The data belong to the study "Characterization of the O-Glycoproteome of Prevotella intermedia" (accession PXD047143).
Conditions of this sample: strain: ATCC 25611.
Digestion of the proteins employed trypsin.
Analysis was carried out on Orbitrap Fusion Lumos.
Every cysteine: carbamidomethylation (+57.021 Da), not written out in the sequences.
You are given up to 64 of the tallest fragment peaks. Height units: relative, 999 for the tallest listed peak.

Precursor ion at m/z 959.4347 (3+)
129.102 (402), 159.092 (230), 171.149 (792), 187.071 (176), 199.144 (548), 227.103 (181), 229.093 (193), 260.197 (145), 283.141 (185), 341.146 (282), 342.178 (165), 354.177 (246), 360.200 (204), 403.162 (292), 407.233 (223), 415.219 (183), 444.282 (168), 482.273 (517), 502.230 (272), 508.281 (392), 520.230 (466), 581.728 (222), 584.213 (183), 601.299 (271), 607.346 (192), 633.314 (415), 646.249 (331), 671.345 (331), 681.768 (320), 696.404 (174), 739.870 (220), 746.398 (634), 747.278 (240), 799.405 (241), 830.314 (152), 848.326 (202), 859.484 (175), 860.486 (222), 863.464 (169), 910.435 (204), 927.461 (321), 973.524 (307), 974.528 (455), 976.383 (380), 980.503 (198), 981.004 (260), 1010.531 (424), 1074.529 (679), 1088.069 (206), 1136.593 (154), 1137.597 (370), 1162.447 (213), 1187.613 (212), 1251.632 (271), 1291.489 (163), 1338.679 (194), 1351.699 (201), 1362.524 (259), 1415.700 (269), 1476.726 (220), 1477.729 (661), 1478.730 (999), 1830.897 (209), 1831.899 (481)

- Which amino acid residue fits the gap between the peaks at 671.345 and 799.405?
  A gap of 128.060 fits glutamine (Q), residue mass 128.059.

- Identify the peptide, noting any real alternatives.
  SPM(+15.99)HDYTQGEEAVNNLFQQYTM(+15.99)LK (very high)

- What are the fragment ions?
  260.197 [y2], 407.233 [y3], 508.281 [y4], 671.345 [y5], 799.405 [y6], 927.461 [y7], 1074.529 [y8], 1187.613 [y9], 1415.700 [y11], 584.213 [b5], 747.278 [b6], 848.326 [b7], 976.383 [b8], 1162.447 [b10], 581.728 [b10(2+)], 1291.489 [b11], 646.249 [b11(2+)], 1362.524 [b12], 681.768 [b12(2+)], 129.102 [y1-18], 444.282 [y4-64], 607.346 [y5-64], 863.464 [y7-64], 910.435 [y7-17], 1010.531 [y8-64], 1351.699 [y11-64], 830.314 [b7-18], 342.178 [int NNL]

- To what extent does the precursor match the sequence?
  The mass error is +1.0 ppm, as the calculated m/z is 959.4337.

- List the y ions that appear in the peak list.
  y2, y3, y4, y5, y6, y7, y8, y9 and y11.

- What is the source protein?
  Inositol-3-phosphate synthase (CTM53_12075, A0A2A6EK11), residues 396 to 419 (shared; other genes: 11).

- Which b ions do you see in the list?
  b5, b6, b7, b8, b10, b11 and b12.